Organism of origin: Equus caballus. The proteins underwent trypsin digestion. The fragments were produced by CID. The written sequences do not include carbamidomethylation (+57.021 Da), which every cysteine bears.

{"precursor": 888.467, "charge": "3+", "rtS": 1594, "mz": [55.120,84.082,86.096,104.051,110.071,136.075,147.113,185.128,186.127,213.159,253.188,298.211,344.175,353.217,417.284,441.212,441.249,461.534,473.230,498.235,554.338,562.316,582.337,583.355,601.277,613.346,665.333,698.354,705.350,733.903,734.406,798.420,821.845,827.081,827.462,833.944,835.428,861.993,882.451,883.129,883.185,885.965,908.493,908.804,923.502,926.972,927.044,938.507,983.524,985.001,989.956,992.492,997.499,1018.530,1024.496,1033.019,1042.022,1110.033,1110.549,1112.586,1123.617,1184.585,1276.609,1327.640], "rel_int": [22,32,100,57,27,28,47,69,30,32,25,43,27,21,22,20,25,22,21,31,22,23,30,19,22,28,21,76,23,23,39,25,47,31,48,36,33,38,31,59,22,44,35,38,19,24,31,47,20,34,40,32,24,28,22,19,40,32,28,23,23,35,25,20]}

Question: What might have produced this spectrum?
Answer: LALFHVEQGKTLEEAADISLGYMK
ID confidence: confident

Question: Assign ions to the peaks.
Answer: y1 +K = 147.113, y3 +YM = 441.212, y4 +G = 498.235, y6 +SL = 698.354, y9 +ADI = 997.499, y20 2+ = 1110.033, y22 3+ +LF = 827.081, b2 +LA = 185.128, b3 +L = 298.211, b5 +FH = 582.337, b8 +VEQ = 938.507, b10 +GK = 1123.617, b10 2+ = 562.316, b13 2+ +TLE = 733.903, b14 2+ +E = 798.420, b15 2+ +A = 833.944, b17 2+ +AD = 926.972, b18 2+ +I = 983.524, y19-NH3 2+ = 1033.019, b19-NH3 2+ = 1018.530, prec-H2O 3+ = 882.451, imm(L/I) = 86.096, imm(M) = 104.051, imm(H) = 110.071, imm(Y) = 136.075, b13 2+ M+1 = 734.406